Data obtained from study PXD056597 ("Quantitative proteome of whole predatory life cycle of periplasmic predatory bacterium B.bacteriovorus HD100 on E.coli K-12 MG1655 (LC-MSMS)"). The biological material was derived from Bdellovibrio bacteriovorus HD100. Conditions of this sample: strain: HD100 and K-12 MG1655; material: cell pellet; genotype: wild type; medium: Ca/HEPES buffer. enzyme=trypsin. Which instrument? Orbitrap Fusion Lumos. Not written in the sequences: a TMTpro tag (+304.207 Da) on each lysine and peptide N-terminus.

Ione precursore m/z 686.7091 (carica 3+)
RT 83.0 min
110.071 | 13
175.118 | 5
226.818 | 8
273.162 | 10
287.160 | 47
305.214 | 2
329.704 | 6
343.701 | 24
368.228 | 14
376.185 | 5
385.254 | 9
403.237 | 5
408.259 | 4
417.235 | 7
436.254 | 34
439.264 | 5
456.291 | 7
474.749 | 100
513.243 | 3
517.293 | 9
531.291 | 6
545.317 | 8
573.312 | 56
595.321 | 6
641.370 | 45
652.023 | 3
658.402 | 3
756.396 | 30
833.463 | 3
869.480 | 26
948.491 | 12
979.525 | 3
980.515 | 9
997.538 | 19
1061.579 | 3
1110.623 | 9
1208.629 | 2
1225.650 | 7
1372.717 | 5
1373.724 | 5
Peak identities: [(474.749, "b_5 2+"), (573.312, "b_2"), (287.160, "b_2 2+"), (641.370, "y_6"), (436.254, "b_1"), (756.396, "y_7"), (869.480, "y_8"), (343.701, "b_3 2+"), (997.538, "y_9"), (368.228, "y_3-NH3"), (110.071, "immonium H"), (948.491, "b_5"), (1110.623, "y_10"), (980.515, "y_9-NH3"), (385.254, "y_3"), (545.317, "a_2"), (1225.650, "y_11"), (456.291, "y_4"), (417.235, "b_4 2+"), (531.291, "b_6 2+"), (595.321, "b_7 2+"), (1373.724, "y_12 M+1"), (1372.717, "y_12"), (376.185, "LFD internal"), (439.264, "y_4-NH3"), (175.118, "y_1"), (408.259, "a_1"), (979.525, "y_9-H2O"), (658.402, "a_3"), (513.243, "HLFD internal"), (1061.579, "b_6"), (833.463, "b_4"), (305.214, "intact tag"), (1208.629, "y_11-NH3")]
Top candidate: MHLFDIQLDGQAPLR
Confidence: 0.99
Lower-ranked matches: none in contention
PTMs: only the fixed ones
Molecular formula: C86[13C]7H149N23[15N]2O25S
Backbone bonds with an ion: 12 of 14
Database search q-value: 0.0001
Protein: Putative amidohydrolase (Bd0943, Q6MPB5)
Precursor neutral mass: 2057.105 Da